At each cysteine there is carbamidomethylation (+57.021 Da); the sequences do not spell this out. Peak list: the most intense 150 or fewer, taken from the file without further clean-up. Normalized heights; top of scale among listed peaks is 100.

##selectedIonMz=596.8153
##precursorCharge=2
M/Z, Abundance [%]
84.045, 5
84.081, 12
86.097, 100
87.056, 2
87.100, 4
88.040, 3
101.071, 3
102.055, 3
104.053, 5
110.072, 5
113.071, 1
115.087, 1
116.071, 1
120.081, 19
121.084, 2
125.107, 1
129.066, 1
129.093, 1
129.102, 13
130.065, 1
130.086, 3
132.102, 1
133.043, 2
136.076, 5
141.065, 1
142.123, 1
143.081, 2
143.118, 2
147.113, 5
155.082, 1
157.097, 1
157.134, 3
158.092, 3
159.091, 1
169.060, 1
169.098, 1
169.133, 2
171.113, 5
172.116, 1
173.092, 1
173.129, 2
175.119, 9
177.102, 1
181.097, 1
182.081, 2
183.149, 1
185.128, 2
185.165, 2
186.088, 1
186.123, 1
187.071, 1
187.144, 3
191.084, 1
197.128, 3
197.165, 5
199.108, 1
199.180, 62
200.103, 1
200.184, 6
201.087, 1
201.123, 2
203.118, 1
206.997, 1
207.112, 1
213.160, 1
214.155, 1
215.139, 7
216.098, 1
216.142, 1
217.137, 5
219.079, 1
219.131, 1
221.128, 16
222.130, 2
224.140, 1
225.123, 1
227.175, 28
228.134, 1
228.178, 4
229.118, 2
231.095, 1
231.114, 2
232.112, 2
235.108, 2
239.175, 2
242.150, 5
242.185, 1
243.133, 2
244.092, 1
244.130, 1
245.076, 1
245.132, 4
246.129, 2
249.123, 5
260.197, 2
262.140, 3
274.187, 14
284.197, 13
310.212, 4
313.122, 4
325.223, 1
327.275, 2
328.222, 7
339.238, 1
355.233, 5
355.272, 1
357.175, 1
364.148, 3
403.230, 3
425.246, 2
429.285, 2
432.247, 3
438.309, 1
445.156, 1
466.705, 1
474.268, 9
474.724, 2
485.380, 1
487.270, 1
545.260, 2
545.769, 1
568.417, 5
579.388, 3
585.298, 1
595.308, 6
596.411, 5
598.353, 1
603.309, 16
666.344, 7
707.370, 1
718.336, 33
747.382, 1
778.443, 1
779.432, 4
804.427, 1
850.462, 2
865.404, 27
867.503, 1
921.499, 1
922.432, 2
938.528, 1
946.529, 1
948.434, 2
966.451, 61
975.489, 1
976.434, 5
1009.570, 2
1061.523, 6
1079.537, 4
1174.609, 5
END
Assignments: 175.119 = y1 +R; 274.187 = y2 +V; 403.230 = y3 +E; 474.268 = y4 +A; 603.309 = y5 +E; 718.336 = y6 +D; 865.404 = y7 +F; 966.451 = y8 +T; 1079.537 = y9 +L; 227.175 = b2 +LL; 328.222 = b3 +T; 158.092 = y1-NH3; 585.298 = y5-H2O; 948.434 = y8-H2O; 474.724 = y8-H2O++; 1061.523 = y9-H2O; 310.212 = b3-H2O; 199.180 = a2; 173.092 = internal-EA-CO; 187.144 = internal-LT-CO; 197.128 = internal-LT-H2O; 201.087 = internal-EA; 201.123 = internal-EV-CO; 215.139 = internal-LT; 221.128 = internal-TF-CO; 229.118 = internal-EV; 231.114 = internal-TF-H2O; 245.076 = internal-DE; 249.123 = internal-TF; 364.148 = internal-TFD; 445.156 = internal-DEAE; 84.045 = imm E-H2O; 86.097 = imm L/I; 88.040 = imm D; 102.055 = imm E; 120.081 = imm F; 87.100 = imm L/I M+1; 121.084 = imm F M+1; 200.184 = a2 M+1; 216.142 = internal-LT M+1; 222.130 = internal-TF-CO M+1; 228.178 = b2 M+1
Shortlist: {"LLTFDEAEVR": "99%"}
PTMs: none
Formula: C53H85N13O18
Matched intensity: 67%
Bond coverage: 9 of 9
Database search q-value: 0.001
Species: Nematostella vectensis
Neutral mass: 1191.616 Da
Specificity: one end was not made by the enzyme

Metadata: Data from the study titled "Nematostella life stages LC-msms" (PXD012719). Material from Nematostella vectensis was analysed. The digest was prepared with trypsin. Acquisition was done on Q Exactive. The peak lists were processed by MaxQuant, which moves fragments of known charge to their 1+ m/z.